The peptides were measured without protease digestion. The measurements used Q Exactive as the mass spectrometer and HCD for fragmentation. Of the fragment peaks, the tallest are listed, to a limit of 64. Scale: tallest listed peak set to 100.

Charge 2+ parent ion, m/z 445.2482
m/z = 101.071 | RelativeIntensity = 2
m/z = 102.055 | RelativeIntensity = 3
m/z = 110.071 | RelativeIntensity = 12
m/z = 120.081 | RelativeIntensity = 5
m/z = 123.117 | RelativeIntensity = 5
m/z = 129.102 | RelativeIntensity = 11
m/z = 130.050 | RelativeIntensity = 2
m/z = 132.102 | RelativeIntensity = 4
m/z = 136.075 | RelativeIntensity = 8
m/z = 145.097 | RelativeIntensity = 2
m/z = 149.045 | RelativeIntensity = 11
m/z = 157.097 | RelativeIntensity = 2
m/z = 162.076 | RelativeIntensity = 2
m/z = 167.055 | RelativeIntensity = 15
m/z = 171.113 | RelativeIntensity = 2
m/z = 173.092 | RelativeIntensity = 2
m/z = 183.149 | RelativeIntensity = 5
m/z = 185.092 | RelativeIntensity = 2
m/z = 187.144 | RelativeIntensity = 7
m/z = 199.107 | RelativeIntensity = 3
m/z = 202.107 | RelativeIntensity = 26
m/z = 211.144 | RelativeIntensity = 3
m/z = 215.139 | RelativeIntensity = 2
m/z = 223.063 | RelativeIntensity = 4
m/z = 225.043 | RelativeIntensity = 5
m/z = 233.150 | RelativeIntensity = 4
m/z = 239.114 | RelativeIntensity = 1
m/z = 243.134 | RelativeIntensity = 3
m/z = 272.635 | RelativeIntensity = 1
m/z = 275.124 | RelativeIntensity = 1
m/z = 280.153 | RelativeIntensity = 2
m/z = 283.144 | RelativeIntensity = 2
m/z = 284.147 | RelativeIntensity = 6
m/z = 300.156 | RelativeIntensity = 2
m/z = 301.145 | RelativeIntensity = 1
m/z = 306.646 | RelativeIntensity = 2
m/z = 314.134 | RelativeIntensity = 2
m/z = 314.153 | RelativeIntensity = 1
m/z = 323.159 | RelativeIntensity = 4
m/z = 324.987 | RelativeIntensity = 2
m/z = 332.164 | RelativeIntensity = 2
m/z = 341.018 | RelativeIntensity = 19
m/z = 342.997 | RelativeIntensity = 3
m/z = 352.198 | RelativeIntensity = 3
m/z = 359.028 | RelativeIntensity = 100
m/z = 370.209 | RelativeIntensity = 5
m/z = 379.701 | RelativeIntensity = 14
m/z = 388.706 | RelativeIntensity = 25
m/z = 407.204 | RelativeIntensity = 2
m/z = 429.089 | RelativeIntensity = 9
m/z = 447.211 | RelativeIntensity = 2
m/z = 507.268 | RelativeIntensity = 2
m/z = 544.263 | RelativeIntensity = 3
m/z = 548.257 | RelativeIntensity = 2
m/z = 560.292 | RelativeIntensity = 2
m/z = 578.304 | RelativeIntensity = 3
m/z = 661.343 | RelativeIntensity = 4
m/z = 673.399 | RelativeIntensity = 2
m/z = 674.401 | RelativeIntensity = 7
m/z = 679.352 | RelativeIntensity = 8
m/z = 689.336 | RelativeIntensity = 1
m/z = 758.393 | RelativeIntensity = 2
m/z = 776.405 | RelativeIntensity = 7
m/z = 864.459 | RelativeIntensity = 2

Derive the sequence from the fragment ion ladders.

Precursor (2+) at m/z 445.2482: neutral mass 888.482 Da.

Here is the y series, read from the C-terminus and starting from water plus a proton (19.018):
y1 132.102: +113.084 = L/I
y2 233.150: +101.048 = T
y3 370.209: +137.059 = H
y4 507.268: +137.059 = H
y5 578.304: +71.036 = A
y6 679.352: +101.048 = T
y7 776.405: +97.053 = P
Remaining mass between the last y ion and MH+: 113.08 = L/I

b series | from N-terminus | start H+ (1.007):
b2 211.144: +210.137 = a gap, perhaps L/I + P
b(n) 758.393: +547.249 = a gap (residues unknown)
Interval from the last b ion to the full peptide (MH+ less H2O): 113.09 = L/I

Peptide matched to the spectrum: LPTAHHTL, computed mass 888.482 Da. These steps cannot tell L from I.

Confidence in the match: near certain
Fragment assignments: 110.07 = H immonium | 132.10 = y1 | 183.15 = a2 | 211.14 = b2 | 215.14 = y2-H2O | 233.15 = y2 | 352.20 = y3-H2O | 370.21 = y3 | 379.70 = b7^2 | 388.71 = y7^2 | 407.20 = int PTAH | 447.21 = int TAHH | 507.27 = y4 | 544.26 = int PTAHH | 560.29 = y5-H2O | 578.30 = y5 | 661.34 = y6-H2O | 679.35 = y6 | 758.39 = b7 | 776.41 = y7